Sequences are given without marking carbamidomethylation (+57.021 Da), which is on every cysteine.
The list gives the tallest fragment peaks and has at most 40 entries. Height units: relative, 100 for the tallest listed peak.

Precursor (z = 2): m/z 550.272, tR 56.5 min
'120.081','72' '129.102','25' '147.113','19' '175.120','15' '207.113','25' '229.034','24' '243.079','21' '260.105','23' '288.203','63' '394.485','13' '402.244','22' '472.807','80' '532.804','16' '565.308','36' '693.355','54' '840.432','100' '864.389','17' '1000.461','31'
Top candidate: VCFQYLNR
Match confidence: secure
Monoisotopic mass: 1098.5280 Da; Cleavages seen: 5 of 7; Protein match: Protein-arginine deiminase type-2 (PADI2, Q9Y2J8); Residues: 337-344; Species: Homo sapiens; Measured neutral mass: 1098.529 Da; Residues the ladder does not order: F3-Q4, L6-N7
Labelled peaks:
- 175.12: y1
- 402.24: y3
- 565.31: y4
- 840.43: y6
- 1000.46: y7
- 260.11: b2
- 120.08: imm. F

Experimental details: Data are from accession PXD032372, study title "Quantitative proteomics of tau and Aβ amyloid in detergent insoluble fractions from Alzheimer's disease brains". Species of origin: Homo sapiens. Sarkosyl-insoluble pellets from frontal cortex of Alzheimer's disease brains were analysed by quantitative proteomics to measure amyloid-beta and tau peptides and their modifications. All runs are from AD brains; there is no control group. The sample: material: frontal cortex; clinical group: Alzheimer's disease. The peptides result from digestion with trypsin. Mass spectrometer Orbitrap Eclipse, fragmentation HCD.